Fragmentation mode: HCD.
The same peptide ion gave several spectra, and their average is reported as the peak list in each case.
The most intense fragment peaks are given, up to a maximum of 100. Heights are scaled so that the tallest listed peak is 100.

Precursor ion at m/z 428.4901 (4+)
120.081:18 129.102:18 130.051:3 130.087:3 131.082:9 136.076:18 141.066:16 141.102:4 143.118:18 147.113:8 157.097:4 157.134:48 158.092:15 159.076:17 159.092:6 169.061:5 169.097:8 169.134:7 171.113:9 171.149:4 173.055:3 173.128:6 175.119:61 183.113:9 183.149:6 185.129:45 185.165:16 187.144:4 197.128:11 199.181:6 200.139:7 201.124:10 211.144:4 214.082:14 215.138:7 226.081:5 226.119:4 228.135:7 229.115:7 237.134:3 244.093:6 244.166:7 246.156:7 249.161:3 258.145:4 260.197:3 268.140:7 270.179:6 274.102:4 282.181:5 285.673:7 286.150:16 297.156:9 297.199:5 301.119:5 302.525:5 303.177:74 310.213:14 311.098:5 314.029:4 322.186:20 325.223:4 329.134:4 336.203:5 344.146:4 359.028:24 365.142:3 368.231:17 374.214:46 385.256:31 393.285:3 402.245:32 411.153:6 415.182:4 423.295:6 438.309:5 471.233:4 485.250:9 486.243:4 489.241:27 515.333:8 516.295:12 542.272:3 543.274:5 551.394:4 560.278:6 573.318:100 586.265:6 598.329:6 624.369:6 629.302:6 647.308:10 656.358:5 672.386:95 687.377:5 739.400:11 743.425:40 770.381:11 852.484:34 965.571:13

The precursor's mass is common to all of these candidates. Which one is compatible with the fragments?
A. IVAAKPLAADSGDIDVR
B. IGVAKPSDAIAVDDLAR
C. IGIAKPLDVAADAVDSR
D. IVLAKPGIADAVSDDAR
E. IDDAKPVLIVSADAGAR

E

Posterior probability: 99%
Labelled peaks:
* 303.177 = y3
* 175.119 = y1
* 374.214 = y4
* 852.484 = b8
* 489.241 = y5
* 286.150 = y3-NH3
* 158.092 = y1-NH3
* 310.213 = int. PVL
* 965.571 = b9
* 739.400 = b7
* 647.308 = y7
* 201.124 = a2
* 246.156 = y2
* 229.115 = b2
* 560.278 = y6
* 423.295 = int. PVLI
* 244.093 = int. DAG
* 629.302 = y7-H2O
* 438.309 = int. KPVL
* 543.274 = b5
* 471.233 = y5-H2O
* 415.182 = b4
* 344.146 = b3
* 274.102 = int. SAD
* 325.223 = int. KPV
* 258.145 = int. VSA
* 542.272 = y6-H2O